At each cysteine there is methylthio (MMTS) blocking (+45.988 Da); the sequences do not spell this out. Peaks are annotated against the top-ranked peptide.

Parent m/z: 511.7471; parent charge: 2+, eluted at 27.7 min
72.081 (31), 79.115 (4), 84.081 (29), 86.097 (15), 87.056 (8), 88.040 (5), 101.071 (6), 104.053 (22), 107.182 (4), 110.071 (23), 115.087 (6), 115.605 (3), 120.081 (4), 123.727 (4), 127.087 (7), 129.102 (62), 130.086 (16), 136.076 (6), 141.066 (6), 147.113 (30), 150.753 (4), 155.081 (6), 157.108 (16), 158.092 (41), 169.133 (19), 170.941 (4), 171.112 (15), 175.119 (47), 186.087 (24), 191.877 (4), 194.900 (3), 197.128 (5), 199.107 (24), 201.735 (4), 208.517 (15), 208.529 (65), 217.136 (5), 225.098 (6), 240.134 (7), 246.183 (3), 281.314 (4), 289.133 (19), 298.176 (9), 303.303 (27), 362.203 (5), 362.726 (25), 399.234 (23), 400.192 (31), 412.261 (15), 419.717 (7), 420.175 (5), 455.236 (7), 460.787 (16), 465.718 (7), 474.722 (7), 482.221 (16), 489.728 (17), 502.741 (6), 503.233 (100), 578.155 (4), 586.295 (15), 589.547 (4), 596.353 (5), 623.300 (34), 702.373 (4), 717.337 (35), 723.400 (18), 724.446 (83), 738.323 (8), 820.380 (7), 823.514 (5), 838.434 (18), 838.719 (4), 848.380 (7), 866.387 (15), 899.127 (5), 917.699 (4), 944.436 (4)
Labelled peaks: 503.233 -> precursor-17^2, 175.119 -> y1, 158.092 -> y1-17, 717.337 -> b6, 623.300 -> y5, 400.192 -> b3, 72.081 -> imm V, 104.053 -> imm M, 289.133 -> y2-17, 157.108 -> y1-18, 866.387 -> y7, 586.295 -> b5, 738.323 -> y6, 820.380 -> a7, 848.380 -> b7, 101.071 -> imm Q, 502.741 -> precursor-18^2, 420.175 -> y3-17, 88.040 -> imm D
Ranked matches:
* RQDSVMMR | 0.99
Modified residues: none | Chemical formula: C39H71N15O13S2 | Precursor mass error: -0.1 ppm | Matched intensity: 37% | Species: Mus musculus

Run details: The biological source of the sample is Mus musculus. Experimental condition: strain: TSGFP trophoblast stem cell line; material: trophoblast stem cells; genotype: Tbl1x-3xFlag overexpression; treatment: PD0325901; dose: 3 µM; extract: anti-FLAG co-immunoprecipitation of nuclear extract, on-bead digest; method: Q Exactive HF. The sample was digested using trypsin. Fragmentation | HCD.